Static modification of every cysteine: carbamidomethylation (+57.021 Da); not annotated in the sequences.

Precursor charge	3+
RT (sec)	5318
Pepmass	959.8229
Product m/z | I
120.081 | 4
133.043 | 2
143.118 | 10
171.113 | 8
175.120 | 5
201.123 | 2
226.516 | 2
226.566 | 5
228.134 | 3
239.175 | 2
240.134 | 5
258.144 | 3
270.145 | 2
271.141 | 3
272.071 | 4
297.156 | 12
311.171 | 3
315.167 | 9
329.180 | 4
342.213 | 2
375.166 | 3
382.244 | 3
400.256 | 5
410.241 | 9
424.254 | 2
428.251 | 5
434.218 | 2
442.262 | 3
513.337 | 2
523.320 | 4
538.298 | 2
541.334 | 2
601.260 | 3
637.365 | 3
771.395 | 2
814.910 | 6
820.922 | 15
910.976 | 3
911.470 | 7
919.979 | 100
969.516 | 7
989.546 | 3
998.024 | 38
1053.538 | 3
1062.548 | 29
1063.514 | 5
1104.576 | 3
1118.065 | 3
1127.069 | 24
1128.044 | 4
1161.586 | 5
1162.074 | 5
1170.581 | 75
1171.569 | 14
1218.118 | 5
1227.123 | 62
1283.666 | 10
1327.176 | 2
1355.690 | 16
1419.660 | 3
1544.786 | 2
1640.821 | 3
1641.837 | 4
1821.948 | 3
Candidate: VGNVPAVPYNPEPPDGAVDQFNNLVVR, probability 60%
Peak labels: immonium F 120.081, y1 175.120, int(GAV) 228.134, b3 271.141, int(NVP) 311.171, int(PYN) 375.166, b6 538.298, int(PYNPE) 601.260, b7 637.365, y15 2+ 820.922, y8 989.546, y19-H2O 2+ 1063.514, y9 1104.576, y21-H2O 2+ 1161.586, y21-NH3 2+ 1162.074, y21 2+ 1170.581, y15 1640.821, y15 isotope 1641.837

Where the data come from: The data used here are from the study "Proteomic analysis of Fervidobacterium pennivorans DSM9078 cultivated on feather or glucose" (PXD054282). The origin of the sample is Fervidobacterium pennivorans DSM 9078. Sample details: strain: DSM 9078; genome: CP003260. Proteins were proteolysed with trypsin. The mass spectrometer was Orbitrap Exploris 480.